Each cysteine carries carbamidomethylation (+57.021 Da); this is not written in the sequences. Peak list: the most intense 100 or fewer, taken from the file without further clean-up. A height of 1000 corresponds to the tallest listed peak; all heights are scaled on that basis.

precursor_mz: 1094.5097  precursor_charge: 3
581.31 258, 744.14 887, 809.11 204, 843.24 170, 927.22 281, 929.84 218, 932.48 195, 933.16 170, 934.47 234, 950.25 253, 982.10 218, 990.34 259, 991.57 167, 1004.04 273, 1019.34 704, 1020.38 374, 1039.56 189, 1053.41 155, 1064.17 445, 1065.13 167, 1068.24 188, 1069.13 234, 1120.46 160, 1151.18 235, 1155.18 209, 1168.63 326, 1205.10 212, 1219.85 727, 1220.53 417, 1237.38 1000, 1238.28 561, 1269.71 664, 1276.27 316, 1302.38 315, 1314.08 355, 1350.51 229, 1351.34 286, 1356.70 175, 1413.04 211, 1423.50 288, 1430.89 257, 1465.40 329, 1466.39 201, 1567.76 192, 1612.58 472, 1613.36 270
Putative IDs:
  SAGLQIEDIDLFELNEAFASQFVYCCNK [0.90]
Chemical formula: C145H217N35O48S2 | Calculated mass: 3280.5057 Da | Precursor error: +0.5 ppm | Matched intensity: 40% | Backbone bonds with an ion: 13 of 27 | Observed mass: 3280.507 Da
Marked peaks: 744.14: y5 | 1219.85: b22²⁺ | 1269.71: b23²⁺ | 1064.17: y17²⁺ | 1276.27: y10 | 1302.38: b12 | 1423.50: y11 | 1351.34: b24²⁺ | 927.22: b9 | 990.34: y7 | 581.31: y4 | 1430.89: b25²⁺ | 929.84: b17²⁺ | 1413.04: y23²⁺ | 1356.70: y22²⁺ | 843.24: y6 | 1120.46: y18²⁺

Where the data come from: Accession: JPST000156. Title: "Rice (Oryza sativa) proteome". This sample is of Oryza sativa origin. Conditions of this sample: material: undifferentiated cultured cells; extract: tryptic digest. The proteins had been digested by trypsin. Acquisition was done on LTQ Orbitrap. Fragment m/z values are accurate only to about 0.5.